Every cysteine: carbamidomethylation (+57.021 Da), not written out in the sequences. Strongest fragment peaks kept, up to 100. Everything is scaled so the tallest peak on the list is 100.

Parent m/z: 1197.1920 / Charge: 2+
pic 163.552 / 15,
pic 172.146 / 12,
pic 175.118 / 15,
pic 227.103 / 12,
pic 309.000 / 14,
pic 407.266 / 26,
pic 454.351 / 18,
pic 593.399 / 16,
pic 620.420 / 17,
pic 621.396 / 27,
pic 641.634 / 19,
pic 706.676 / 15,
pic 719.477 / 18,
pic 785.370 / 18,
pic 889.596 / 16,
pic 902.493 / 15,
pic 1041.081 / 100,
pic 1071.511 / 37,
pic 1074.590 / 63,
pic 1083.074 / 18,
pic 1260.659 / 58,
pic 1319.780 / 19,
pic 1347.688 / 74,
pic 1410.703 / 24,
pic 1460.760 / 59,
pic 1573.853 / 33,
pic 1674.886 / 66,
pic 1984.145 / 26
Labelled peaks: y1 = 175.118 | y9 = 1074.590 | y11 = 1260.659 | y12 = 1347.688 | y13 = 1460.760 | y14 = 1573.853 | y15 = 1674.886 | y19^2+ = 1041.081 | b6 = 620.420 | b7 = 719.477 | b13 = 1319.780 | EP internal = 227.103 | PPLV internal = 407.266 | PPLVTL internal = 621.396
Ranking:
- KLAPPLVTLLSGEPEVQYVALR (prob. 90%)
PTMs: none; Error: -1.5 ppm; Explained intensity: 69%; Backbone bonds with an ion: 9 of 21; From protein: AP-2 complex subunit beta (AP2B1, P63010); Protein positions: 283-304; Organism: Homo sapiens

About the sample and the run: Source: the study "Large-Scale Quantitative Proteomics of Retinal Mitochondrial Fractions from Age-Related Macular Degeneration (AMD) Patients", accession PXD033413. The sample was obtained from Homo sapiens. Sample conditions: material: retinal pigment epithelium, organelle-enriched fraction; clinical group: early AMD (Minnesota Grading System stage 2). The proteins had been digested by trypsin. Instrument = Orbitrap Fusion Lumos.